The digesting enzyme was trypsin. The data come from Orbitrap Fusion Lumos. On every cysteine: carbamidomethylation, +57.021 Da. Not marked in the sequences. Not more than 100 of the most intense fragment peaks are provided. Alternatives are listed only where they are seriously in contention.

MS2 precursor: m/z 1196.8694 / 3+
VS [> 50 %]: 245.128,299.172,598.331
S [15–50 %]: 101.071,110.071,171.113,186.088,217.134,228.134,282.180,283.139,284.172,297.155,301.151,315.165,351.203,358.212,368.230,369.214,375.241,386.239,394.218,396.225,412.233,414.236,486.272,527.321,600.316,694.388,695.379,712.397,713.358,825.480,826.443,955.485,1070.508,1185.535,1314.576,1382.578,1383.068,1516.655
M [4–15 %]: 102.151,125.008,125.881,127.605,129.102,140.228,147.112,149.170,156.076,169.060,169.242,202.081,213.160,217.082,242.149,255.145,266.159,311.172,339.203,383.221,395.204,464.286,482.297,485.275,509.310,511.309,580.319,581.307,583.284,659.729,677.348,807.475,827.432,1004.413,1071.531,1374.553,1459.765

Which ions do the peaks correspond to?
147.112: y1 +K; 284.172: y2 +H; 412.233: y3 +Q; 598.331: y5 +SV; 713.358: y6 +D; 826.443: y7 +L; 955.485: y8 +E; 1070.508: y9 +D; 1185.535: y10 +D; 1314.576: y11 +E; 1516.655: y13 +SD; 1382.578: y23²⁺; 171.113: b2 +LG; 228.134: b3 +G; 315.165: b4 +S; 414.236: b5 +V; 527.321: b6 +L; 712.397: b8 +GQ; 825.480: b9 +I; 129.102: y1-H2O; 266.159: y2-H2O; 394.218: y3-H2O; 395.204: y3-NH3; 580.319: y5-H2O; 581.307: y5-NH3; 297.155: b4-H2O; 396.225: b5-H2O; 509.310: b6-H2O; 694.388: b8-H2O; 695.379: b8-NH3; 807.475: b9-H2O; 386.239: a5; 186.088: internal-GQ; 202.081: internal-GGS; 213.160: internal-VL; 217.134: internal-PF-CO; 242.149: internal-QI; 245.128: internal-PF; 299.172: internal-LGQ; 301.151: internal-GGSV; 339.203: internal-QIP; 358.212: internal-IPF; 486.272: internal-QIPF; 600.316: internal-PFLQN; 101.071: immonium Q; 110.071: immonium H; 1383.068: y23²⁺ 13C

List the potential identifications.
  LGGSVLGQIPFLQNCEDEDSDEDDELDSVQHK, firm

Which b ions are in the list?
b2, b3, b4, b5, b6, b8 and b9.

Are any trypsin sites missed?
Missed cleavages: none.

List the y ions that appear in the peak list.
y1, y2, y3, y5, y6, y7, y8, y9, y10, y11, y13 and y23.

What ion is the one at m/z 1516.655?
m/z 1516.655 = y13; the last 13 residues (SDEDDELDSVQHK), charge 1+.